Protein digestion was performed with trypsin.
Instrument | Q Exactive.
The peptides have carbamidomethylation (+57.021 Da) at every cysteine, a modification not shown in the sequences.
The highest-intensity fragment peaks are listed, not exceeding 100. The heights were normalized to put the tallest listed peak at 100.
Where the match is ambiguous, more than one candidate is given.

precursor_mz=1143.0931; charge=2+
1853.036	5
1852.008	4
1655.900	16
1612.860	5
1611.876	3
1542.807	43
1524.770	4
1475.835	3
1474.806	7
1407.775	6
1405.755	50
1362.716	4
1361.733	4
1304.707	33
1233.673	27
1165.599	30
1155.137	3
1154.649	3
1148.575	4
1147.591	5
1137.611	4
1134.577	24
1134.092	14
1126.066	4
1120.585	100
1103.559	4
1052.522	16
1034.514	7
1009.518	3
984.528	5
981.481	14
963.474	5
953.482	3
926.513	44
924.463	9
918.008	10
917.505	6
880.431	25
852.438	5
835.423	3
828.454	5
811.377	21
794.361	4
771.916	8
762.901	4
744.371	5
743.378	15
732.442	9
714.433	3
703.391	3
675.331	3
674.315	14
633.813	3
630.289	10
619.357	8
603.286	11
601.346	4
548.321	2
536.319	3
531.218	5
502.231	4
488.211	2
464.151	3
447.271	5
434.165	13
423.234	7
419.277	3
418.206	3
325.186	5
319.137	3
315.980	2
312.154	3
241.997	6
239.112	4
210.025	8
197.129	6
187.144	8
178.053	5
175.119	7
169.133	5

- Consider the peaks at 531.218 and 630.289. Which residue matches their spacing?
  Gap of 99.071 observed, consistent with residue mass 99.068 for valine (V).

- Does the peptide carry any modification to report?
  None to report.

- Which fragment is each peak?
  {"175.12": "y1", "418.21": "y3", "603.29": "y5", "674.32": "y6", "811.38": "y7", "924.46": "y8", "1120.59": "y10", "1233.67": "y11", "1304.71": "y12", "1405.76": "y13", "703.39": "y13 2+", "1542.81": "y14", "771.92": "y14 2+", "1655.90": "y15", "828.45": "y15 2+", "1852.01": "y17", "926.51": "y17 2+", "319.14": "b3", "434.17": "b4", "531.22": "b5", "630.29": "b6", "743.38": "b7", "880.43": "b8", "981.48": "b9", "1052.52": "b10", "1165.60": "b11", "1361.73": "b13", "1474.81": "b14", "1611.88": "b15", "794.36": "y7-NH3", "1103.56": "y10-NH3", "762.90": "y14-H2O 2+", "917.51": "y17-H2O 2+", "918.01": "y17-NH3 2+", "963.47": "b9-H2O", "1034.51": "b10-H2O", "1147.59": "b11-H2O", "1148.58": "b11-NH3", "852.44": "a8", "953.48": "a9", "1137.61": "a11", "1134.09": "p-H2O 2+", "1134.58": "p-NH3 2+", "169.13": "internal PV-CO", "197.13": "internal PV", "239.11": "internal HT", "312.15": "internal DPV", "423.23": "internal LHTA", "447.27": "internal PVLH", "548.32": "internal PVLHT", "619.36": "internal PVLHTA"}

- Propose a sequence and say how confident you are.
  * FGNDPVLHTALPVIHAGQNER, secure

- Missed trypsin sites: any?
  None.